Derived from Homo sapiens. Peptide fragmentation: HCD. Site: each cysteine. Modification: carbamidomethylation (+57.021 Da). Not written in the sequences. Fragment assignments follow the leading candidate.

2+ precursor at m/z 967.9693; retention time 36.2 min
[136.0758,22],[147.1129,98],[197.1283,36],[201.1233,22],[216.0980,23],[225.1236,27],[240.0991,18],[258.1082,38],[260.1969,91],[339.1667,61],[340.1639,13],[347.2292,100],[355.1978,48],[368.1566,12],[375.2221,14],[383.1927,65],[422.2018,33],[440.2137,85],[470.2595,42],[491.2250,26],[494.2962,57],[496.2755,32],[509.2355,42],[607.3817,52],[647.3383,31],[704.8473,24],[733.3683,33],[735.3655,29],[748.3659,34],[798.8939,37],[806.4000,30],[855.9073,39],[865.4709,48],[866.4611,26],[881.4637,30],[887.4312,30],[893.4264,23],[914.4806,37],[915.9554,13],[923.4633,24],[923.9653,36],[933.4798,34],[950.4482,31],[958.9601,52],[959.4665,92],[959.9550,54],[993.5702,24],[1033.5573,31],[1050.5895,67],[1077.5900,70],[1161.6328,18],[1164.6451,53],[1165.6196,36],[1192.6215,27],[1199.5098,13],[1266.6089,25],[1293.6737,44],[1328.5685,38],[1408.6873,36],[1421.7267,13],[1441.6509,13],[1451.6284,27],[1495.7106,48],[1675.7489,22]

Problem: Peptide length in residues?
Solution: Residue count: 17.

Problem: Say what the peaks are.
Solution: 347.2292 y3 | 147.1129 y1 | 959.4665 prec-NH3²⁺ | 260.1969 y2 | 440.2137 b4 | 1050.5895 y9 | 339.1667 b3 | 494.2962 y4 | 1164.6451 y10 | 607.3817 y5 | 958.9601 prec-H2O²⁺ | 865.4709 y7 | 1495.7106 y13 | 1293.6737 y11 | 509.2355 b5-H2O | 855.9073 y15²⁺ | 1328.5685 b12 | 798.8939 y14²⁺ | 197.1283 a2 | 1408.6873 y12 | 748.3659 y13²⁺ | 422.2018 b4-H2O | 647.3383 y11²⁺ | 1033.5573 y9-NH3 | 225.1236 b2 | 704.8473 y12²⁺ | 993.5702 y8 | 216.0980 int NT | 201.1233 int SL | 1675.7489 b15 | 1199.5098 b11 | 1441.6509 b13

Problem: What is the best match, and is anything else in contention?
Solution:
- (pyro)-QLNTSDENGKEELFSLK [99%]

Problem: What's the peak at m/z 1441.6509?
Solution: Peak at m/z 1441.6509, assigned b13: the first 13 residues (QLNTSDENGKEEL), charge 1+.